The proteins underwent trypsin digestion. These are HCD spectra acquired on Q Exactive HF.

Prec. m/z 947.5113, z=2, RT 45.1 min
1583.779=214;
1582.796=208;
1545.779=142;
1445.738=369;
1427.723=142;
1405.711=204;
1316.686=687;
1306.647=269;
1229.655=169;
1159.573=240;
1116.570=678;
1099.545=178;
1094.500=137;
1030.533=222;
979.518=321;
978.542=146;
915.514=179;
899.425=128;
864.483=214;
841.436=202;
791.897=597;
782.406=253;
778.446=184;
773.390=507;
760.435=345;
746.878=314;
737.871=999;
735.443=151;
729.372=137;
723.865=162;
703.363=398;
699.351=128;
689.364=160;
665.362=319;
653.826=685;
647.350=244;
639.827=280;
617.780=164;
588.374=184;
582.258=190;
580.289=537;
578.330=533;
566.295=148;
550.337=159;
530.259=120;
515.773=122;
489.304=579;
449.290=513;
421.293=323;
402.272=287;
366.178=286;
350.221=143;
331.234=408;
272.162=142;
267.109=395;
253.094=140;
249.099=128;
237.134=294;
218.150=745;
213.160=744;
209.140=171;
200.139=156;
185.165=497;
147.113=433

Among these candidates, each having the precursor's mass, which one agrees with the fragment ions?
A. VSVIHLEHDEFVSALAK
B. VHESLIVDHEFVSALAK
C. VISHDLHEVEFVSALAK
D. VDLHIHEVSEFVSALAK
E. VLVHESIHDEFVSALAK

Candidate E: VLVHESIHDEFVSALAK.

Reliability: near certain
Marked peaks: 147.113 is y1; 185.165 is a2; 200.139 is y2-H2O; 209.140 is internal-VH-CO; 213.160 is b2; 218.150 is y2; 237.134 is internal-VH; 249.099 is internal-HE-H2O; 253.094 is internal-HD; 267.109 is internal-HE; 272.162 is internal-SAL; 331.234 is y3; 350.221 is internal-LVH; 366.178 is internal-VHE; 402.272 is y4; 421.293 is a4; 449.290 is b4; 489.304 is y5; 515.773 is b9^2; 550.337 is a5; 578.330 is b5; 580.289 is b10^2; 588.374 is y6; 647.350 is b6-H2O; 653.826 is b11^2; 665.362 is b6; 703.363 is b12^2; 735.443 is y7; 737.871 is b13-H2O^2; 746.878 is b13^2; 760.435 is b7-H2O; 773.390 is b14-H2O^2; 778.446 is b7; 791.897 is y14^2; 841.436 is y15^2; 864.483 is y8; 915.514 is b8; 979.518 is y9; 1030.533 is b9; 1099.545 is y10-NH3; 1116.570 is y10; 1159.573 is b10; 1229.655 is y11; 1306.647 is b11; 1316.686 is y12; 1405.711 is b12; 1427.723 is y13-H2O; 1445.738 is y13; 1545.779 is b14-H2O; 1582.796 is y14